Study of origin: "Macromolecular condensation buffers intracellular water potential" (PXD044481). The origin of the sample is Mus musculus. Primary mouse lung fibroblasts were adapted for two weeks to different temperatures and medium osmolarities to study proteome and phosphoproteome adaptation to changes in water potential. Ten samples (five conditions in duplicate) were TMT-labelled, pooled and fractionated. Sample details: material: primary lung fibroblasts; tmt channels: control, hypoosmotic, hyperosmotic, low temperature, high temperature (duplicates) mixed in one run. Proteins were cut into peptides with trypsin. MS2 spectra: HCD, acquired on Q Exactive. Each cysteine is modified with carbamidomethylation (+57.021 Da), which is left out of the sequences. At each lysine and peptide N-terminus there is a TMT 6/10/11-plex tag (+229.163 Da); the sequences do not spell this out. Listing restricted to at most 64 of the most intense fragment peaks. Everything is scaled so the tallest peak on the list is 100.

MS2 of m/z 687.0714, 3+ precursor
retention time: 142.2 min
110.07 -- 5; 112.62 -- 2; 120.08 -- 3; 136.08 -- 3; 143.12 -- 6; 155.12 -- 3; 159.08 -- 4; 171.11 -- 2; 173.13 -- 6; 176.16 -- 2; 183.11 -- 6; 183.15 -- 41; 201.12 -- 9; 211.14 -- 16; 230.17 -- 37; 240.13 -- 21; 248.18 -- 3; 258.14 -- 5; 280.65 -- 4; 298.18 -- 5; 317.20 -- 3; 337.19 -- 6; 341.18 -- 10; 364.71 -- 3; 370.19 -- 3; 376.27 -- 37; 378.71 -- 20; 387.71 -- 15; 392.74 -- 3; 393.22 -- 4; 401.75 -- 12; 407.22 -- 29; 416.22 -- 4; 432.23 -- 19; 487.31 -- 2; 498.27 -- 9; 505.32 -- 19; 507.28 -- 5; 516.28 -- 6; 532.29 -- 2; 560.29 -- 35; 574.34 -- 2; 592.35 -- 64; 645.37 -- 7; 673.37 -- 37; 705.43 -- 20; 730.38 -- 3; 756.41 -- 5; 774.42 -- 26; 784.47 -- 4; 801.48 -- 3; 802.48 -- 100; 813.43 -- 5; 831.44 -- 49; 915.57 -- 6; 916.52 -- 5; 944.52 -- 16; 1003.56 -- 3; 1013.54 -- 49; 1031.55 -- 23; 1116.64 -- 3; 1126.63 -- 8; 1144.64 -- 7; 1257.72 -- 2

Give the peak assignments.
376.27 y1 | 505.32 y2 | 592.35 y3 | 705.43 y4 | 802.48 y5 | 401.75 y5^2 | 915.57 y6 | 317.20 b1 | 432.23 b2 | 560.29 b3 | 673.37 b4 | 774.42 b5 | 831.44 b6 | 944.52 b7 | 1031.55 b8 | 1144.64 b9 | 1257.72 b10 | 487.31 y2-H2O | 574.34 y3-H2O | 784.47 y5-H2O | 392.74 y5-H2O^2 | 756.41 b5-H2O | 813.43 b6-H2O | 1013.54 b8-H2O | 1126.63 b9-H2O | 532.29 a3 | 645.37 a4 | 916.52 a7 | 1003.56 a8 | 1116.64 a9 | 143.12 int(GL-CO) | 159.08 int(TG) | 171.11 int(GL) | 173.13 int(LS-CO) | 183.11 int(LS-H2O) | 183.15 int(LP-CO) | 201.12 int(LS) | 211.14 int(LP) | 240.13 int(GLS-H2O) | 258.14 int(GLS) | 298.18 int(PLS) | 230.17 whole tag

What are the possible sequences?
SDQLTGLSLLPLSEK, probability 99%

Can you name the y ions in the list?
y1, y2, y3, y4, y5 and y6.

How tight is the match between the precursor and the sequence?
Computed m/z 687.0732, giving -2.6 ppm error.